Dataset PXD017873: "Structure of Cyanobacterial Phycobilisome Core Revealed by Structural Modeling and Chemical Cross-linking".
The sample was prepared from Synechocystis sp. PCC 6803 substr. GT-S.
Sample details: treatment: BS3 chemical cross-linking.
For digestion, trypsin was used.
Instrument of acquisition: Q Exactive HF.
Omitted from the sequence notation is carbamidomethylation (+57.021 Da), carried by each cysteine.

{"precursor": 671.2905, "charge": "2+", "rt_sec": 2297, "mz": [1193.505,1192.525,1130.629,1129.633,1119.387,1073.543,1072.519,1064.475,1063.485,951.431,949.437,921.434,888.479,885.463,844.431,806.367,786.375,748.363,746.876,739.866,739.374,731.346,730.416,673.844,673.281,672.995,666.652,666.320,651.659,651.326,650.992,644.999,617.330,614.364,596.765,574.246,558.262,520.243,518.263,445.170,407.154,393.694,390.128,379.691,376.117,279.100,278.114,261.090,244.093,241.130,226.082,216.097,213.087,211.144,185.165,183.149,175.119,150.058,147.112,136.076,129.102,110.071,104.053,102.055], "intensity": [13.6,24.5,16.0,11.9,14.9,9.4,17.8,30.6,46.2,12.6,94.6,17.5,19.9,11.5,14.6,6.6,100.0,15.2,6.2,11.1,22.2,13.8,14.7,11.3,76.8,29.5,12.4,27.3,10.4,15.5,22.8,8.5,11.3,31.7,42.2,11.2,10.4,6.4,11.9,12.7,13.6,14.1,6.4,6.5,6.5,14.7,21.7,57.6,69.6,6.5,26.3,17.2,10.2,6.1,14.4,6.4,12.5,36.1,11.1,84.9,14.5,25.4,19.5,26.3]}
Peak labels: 150.058: y1, 279.100: y2, 558.262: b5, 786.375: b7, 393.694: b7 2+, 949.437: b8, 1063.485: b9, 1192.525: b10, 596.765: b10 2+, 261.090: y2-H2O, 376.117: y3-NH3, 241.130: b2-NH3, 216.097: internal-NE-CO, 226.082: internal-NE-H2O, 244.093: internal-NE, 278.114: internal-YN, 407.154: internal-YNE, 520.243: internal-LYNE, 102.055: imm E, 104.053: imm M, 136.076: imm Y
Suggested sequence: TREGNDLYNEM - 0.99
Elemental formula: C54H84N16O22S
Calculated mass: 1340.5667 Da
Precursor error: -0.2 ppm
Matched intensity: 52%
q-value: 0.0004
Species: Synechocystis sp.
Observed mass: 1340.566 Da
Cleavage: one end was not made by the enzyme